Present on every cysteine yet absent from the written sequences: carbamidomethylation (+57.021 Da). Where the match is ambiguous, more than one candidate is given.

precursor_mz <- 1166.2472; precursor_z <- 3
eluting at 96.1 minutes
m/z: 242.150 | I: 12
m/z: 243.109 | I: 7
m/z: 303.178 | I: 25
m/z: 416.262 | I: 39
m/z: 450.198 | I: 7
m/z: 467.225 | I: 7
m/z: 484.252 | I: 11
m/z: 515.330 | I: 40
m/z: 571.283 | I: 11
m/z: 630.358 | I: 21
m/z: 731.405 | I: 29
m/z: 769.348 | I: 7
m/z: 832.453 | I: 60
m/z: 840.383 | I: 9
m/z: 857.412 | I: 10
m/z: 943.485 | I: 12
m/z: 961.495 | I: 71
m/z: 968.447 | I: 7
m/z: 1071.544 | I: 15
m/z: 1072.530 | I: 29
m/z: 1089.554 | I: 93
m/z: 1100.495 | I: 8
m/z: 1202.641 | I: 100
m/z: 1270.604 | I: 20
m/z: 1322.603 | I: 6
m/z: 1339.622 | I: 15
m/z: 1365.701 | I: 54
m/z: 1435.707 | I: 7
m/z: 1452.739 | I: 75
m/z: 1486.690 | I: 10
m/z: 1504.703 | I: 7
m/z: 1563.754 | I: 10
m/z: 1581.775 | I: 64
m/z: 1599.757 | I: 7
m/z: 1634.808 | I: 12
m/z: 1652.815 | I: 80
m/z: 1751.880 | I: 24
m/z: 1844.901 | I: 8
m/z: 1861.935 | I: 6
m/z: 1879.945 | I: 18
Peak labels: y2 +QR 303.178; y3 +I 416.262; y4 +V 515.330; y5 +D 630.358; y6 +T 731.405; y7 +T 832.453; y8 +E 961.495; y9 +Q 1089.554; y10 +L 1202.641; y11 +Y 1365.701; y12 +S 1452.739; y13 +E 1581.775; y14 +A 1652.815; y15 +V 1751.880; y16 +Q 1879.945; b5 484.252; b6 +S 571.283; b9 +TNA 857.412; b11 +QN[Deamidated] 1100.495; b13 +GI 1270.604; b15 +SF 1504.703; b18 +IQV 1844.901; y8-H2O 943.485; y9-H2O 1071.544; y9-NH3 1072.530; y12-NH3 1435.707; y13-H2O 1563.754; y14-H2O 1634.808; y16-H2O 1861.935; b5-NH3 467.225; b8-NH3 769.348; b9-NH3 840.383; b10-NH3 968.447; b14-H2O 1339.622; b15-H2O 1486.690; int. IQ 242.150; int. NQ 243.109
Sequence: GLNQASTNAQN[Deamidated]GISFIQVAESYLQETTDVIQR
Certainty: fairly high, 90%
Modifications: deamidation on N11
Precursor error: +2.3 ppm
Intensity explained: 98%
Source protein: Flagellar filament 33 kDa core protein (P21989)
Residues: 58-89
Neutral mass: 3495.720 Da
Order not shown by the fragments: G1-A5, T7-A9, Q10-N11, G12-I13, S14-F15, Q31-R32

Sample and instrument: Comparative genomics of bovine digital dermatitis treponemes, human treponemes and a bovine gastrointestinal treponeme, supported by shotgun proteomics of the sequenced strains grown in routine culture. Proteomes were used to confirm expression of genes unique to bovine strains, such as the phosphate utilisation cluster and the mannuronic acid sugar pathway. The sample: organism: Treponema phagedenis; material: cell pellet. The sample was digested using trypsin. Spectra from Q Exactive.